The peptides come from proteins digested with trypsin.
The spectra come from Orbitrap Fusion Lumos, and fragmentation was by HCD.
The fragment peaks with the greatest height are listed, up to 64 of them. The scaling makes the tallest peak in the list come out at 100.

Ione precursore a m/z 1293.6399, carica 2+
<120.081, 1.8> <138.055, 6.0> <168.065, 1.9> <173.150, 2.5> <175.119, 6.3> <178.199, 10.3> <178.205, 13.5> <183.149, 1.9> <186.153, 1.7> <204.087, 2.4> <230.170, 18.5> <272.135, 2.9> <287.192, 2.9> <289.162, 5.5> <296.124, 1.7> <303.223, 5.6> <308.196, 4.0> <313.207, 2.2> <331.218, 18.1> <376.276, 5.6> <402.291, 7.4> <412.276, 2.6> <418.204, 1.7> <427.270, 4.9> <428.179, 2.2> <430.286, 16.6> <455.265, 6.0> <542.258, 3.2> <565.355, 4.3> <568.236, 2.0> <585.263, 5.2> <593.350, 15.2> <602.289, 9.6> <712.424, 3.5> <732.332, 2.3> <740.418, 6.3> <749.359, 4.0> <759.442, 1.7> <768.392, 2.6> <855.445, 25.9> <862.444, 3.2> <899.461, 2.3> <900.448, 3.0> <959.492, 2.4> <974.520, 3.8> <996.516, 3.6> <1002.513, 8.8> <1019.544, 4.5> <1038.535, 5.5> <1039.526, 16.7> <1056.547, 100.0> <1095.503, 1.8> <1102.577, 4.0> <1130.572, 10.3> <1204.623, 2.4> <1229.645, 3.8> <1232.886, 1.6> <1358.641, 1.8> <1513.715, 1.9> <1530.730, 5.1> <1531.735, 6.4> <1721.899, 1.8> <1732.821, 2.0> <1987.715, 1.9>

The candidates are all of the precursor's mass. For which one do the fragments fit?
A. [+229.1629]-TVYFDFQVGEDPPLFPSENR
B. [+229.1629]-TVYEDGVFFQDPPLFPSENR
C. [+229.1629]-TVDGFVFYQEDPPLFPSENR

A
b and y ions matched to peaks: 17 for A, 12 for B and 11 for C.

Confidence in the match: very high, 99%
Annotated peaks:
| m/z | ion |
|---|---|
| 120.081 | Imm-F |
| 175.119 | y1 |
| 230.170 | tag ion |
| 272.135 | y2-NH3 |
| 289.162 | y2 |
| 303.223 | a1 |
| 308.196 | internal PPL |
| 331.218 | b1 |
| 402.291 | a2 |
| 412.276 | b2-H2O |
| 418.204 | y3 |
| 428.179 | internal PSEN |
| 430.286 | b2 |
| 455.265 | internal PPLF |
| 565.355 | a3 |
| 585.263 | y5-NH3 |
| 593.350 | b3 |
| 602.289 | y5 |
| 712.424 | a4 |
| 732.332 | y6-NH3 |
| 740.418 | b4 |
| 749.359 | y6 |
| 855.445 | b5 |
| 862.444 | y7 |
| 959.492 | y8 |
| 974.520 | a6 |
| 1002.513 | b6 |
| 1038.535 | y9-H2O |
| 1039.526 | y9-NH3 |
| 1056.547 | y9 |
| 1102.577 | a7 |
| 1130.572 | b7 |
| 1229.645 | b8 |
| 1513.715 | b11-NH3 |
| 1530.730 | b11 |
| 1531.735 | b11+i |